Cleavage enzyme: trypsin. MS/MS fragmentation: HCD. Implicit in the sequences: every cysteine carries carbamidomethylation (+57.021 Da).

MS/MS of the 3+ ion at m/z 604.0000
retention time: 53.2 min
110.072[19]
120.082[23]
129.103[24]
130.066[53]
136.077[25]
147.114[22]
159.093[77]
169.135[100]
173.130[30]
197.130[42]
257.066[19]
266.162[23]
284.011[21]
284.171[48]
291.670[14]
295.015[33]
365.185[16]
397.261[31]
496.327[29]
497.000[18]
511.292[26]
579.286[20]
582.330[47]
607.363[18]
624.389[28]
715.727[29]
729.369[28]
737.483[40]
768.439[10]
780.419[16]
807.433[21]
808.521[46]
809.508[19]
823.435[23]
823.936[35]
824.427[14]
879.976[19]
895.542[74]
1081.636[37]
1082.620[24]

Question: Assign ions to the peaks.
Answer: imm(H) = 110.072 | y_1-18 = 129.103 | y_1 = 147.114 | imm(W) = 159.093 | a_2 = 169.135 | b_2 = 197.130 | y_2-18 = 266.162 | y_2 = 284.171 | y_3 = 397.261 | y_4 = 496.327 | b_5 = 511.292 | b_6 = 582.330 | y_5-17 = 607.363 | y_5 = 624.389 | b_7 = 729.369 | y_6 = 737.483 | y_14^2+ = 807.433 | y_7 = 808.521 | b_15-18^2+ = 823.435 | b_15-17^2+ = 823.936 | y_8 = 895.542 | y_9 = 1081.636

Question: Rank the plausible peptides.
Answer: PVSVQAM(ox)WSALQVLHK
Posterior probability: 99%

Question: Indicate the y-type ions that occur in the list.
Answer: y1, y2, y3, y4, y5, y6, y7, y8, y9 and y14.